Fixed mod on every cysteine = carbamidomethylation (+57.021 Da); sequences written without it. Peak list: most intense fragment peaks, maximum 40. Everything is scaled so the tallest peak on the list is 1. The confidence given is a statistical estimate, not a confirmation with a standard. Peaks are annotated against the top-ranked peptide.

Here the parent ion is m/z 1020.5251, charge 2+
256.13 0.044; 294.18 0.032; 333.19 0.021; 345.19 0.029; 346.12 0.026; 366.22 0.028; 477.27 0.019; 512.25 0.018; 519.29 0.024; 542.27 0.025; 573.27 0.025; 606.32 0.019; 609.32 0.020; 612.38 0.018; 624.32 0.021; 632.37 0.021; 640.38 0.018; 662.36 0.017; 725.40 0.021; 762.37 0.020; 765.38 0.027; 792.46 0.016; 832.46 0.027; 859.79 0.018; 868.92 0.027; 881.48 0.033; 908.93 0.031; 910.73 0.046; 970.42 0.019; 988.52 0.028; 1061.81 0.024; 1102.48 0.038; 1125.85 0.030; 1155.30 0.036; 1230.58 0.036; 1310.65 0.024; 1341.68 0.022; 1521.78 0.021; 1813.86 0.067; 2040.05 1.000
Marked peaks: {"y2": 294.18, "y5": 519.29, "y6": 632.37, "y18": 1813.86, "b6": 662.36, "b8": 832.46, "b15": 1521.78}
Candidates, best first:
1) IIGLDQVAGMSETALPGAFK and a sodium ion in place of a proton (+21.982 Da), position not fixed by the fragments [possible]

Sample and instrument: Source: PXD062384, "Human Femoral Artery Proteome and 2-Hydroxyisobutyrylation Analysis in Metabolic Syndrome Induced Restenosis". This sample is of Homo sapiens origin. The enzyme used for digestion was trypsin. Spectra were acquired on timsTOF Pro. Fragment m/z values are singly charged equivalents where a charge could be assigned, and as recorded otherwise.